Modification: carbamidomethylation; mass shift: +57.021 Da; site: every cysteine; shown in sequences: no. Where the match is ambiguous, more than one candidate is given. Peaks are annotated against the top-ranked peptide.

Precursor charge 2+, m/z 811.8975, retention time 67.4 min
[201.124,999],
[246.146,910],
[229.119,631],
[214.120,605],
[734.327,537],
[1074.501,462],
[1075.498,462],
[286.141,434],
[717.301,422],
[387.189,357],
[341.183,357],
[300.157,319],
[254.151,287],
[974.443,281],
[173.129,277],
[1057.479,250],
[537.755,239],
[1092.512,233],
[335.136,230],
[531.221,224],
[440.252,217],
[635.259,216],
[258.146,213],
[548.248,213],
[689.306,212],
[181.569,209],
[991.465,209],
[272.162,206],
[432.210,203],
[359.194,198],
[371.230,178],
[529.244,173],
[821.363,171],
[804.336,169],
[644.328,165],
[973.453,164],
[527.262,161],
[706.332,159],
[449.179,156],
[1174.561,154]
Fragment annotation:
m/z 246.146: y2 +LN
m/z 432.210: y4 +AD
m/z 214.120: b2 +VN
m/z 548.248: b5 +YGN
m/z 734.327: b6 +W
m/z 821.363: b7 +S
m/z 991.465: b8 +K[Acetyl]
m/z 1092.512: b9 +T
m/z 229.119: y2-17
m/z 531.221: b5-17
m/z 717.301: b6-17
m/z 804.336: b7-17
m/z 973.453: b8-18
m/z 974.443: b8-17
m/z 1074.501: b9-18
m/z 537.755: b9-18^2
m/z 1174.561: b10-17
m/z 706.332: a6
m/z 173.129: internal-TV-28
m/z 201.124: internal-TV
m/z 254.151: internal-K[Acetyl]T-18
m/z 258.146: internal-SK[Acetyl]
m/z 272.162: internal-K[Acetyl]T
m/z 286.141: internal-VAD
m/z 300.157: internal-ADL
m/z 335.136: internal-NYG
m/z 341.183: internal-SK[Acetyl]T-18
m/z 359.194: internal-SK[Acetyl]T
m/z 371.230: internal-K[Acetyl]TV
m/z 387.189: internal-TVAD
m/z 449.179: internal-NYGN
m/z 1075.498: b9-18 iso1
Proposed peptides:
  VNYGNWSK[Acetyl]TVADLN: confident
Mods: acetylation on K8
Calculated monoisotopic mass: 1621.7736 Da
Error: +4.2 ppm
Matched intensity: 87%
Bond coverage: 8 of 13
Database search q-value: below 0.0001
Protein match: Branched-chain-amino-acid aminotransferase, mitochondrial (BAT1, P38891)
Location: 380-393

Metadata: The sample analysed here came from Saccharomyces cerevisiae. Sample conditions: material: cells; medium: medium lacking leucine and uracil. For digestion, trypsin was used. The instrument was Orbitrap Eclipse, and the fragmentation method was HCD.